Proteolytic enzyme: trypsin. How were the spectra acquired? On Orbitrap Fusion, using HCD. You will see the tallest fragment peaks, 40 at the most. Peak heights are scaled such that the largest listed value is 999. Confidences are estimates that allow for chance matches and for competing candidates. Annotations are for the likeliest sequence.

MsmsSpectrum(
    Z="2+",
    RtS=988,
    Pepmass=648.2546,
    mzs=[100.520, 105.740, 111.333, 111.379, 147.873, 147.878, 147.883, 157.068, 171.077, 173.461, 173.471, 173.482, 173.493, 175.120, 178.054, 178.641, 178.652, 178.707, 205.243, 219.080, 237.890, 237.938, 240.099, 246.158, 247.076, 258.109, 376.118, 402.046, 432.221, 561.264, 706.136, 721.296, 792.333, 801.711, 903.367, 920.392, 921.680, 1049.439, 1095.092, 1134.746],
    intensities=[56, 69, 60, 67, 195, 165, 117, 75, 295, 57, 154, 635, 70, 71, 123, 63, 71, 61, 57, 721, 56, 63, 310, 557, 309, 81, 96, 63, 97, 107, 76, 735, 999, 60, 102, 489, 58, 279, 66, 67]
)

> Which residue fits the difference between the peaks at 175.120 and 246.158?
gap=71.038; residue=alanine (A); residue mass=71.037

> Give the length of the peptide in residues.
Number of residues: 11.

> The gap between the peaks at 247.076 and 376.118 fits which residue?
The residue mass of glutamate (E) is 129.043, which matches the gap of 129.042.

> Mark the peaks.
[(792.333, "y7"), (721.296, "y6"), (219.080, "a2"), (246.158, "y2"), (920.392, "y8"), (240.099, "int(EQ-H2O)"), (247.076, "b2"), (1049.439, "y9"), (561.264, "y5"), (903.367, "y8-NH3"), (432.221, "y4"), (376.118, "b3"), (258.109, "int(EQ)"), (175.120, "y1")]

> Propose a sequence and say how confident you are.
DMEQAC[Carbamidomethyl]EADAR (99%)

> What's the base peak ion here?
Peak at m/z 792.333, assigned y7: the last 7 residues (ACEADAR), charge 1+.

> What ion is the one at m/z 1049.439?
m/z 1049.439: y9, the last 9 residues (EQACEADAR), charge 1+.